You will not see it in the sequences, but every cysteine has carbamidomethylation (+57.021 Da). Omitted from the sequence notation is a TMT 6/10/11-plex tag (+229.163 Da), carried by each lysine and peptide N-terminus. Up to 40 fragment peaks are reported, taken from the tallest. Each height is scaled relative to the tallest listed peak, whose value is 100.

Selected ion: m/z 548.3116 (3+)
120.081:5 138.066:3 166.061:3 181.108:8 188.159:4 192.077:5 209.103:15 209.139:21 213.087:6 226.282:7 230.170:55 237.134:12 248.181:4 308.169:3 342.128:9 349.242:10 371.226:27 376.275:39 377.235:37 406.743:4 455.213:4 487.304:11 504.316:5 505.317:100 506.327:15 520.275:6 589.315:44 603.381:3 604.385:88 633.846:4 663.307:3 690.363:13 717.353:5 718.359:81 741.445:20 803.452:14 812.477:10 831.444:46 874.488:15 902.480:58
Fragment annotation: {"376.275": "y1", "505.317": "y2", "604.385": "y3", "741.445": "y4", "371.226": "y4²⁺", "812.477": "y5", "406.743": "y5²⁺", "633.846": "y9²⁺", "377.235": "b1", "589.315": "b3", "718.359": "b4", "831.444": "b5", "902.480": "b6", "520.275": "b7²⁺", "487.304": "y2-H2O", "349.242": "a1", "690.363": "a4", "803.452": "a5", "874.488": "a6", "181.108": "internal-AH-CO", "209.103": "internal-AH", "209.139": "internal-HV-CO", "213.087": "internal-PD", "237.134": "internal-HV", "308.169": "internal-AHV", "342.128": "internal-PDE", "455.213": "internal-PDEL", "663.307": "internal-PDELAH", "120.081": "Imm-F", "230.170": "tag ion"}
Candidate sequences:
- FPDELAHVEK: 0.99
Modifications: only the fixed ones
Chemical formula: C70[13C]8H121N15[15N]2O21
Theoretical neutral mass: 1641.9132 Da
Precursor error: -0.1 ppm
Explained intensity: 93%
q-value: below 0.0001
Taxon: Homo sapiens
Observed mass: 1641.913 Da
Stretches of unproven order: P2-D3

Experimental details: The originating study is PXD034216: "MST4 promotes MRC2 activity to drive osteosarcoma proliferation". Taxon: Homo sapiens. Conditions of this sample: strain: SaOS-2; material: osteosarcoma cells; tmt mix: MST4 overexpression and empty vector control, three replicates each. The peptides come from proteins digested with trypsin. The measurements used Orbitrap Fusion as the mass spectrometer and HCD for fragmentation.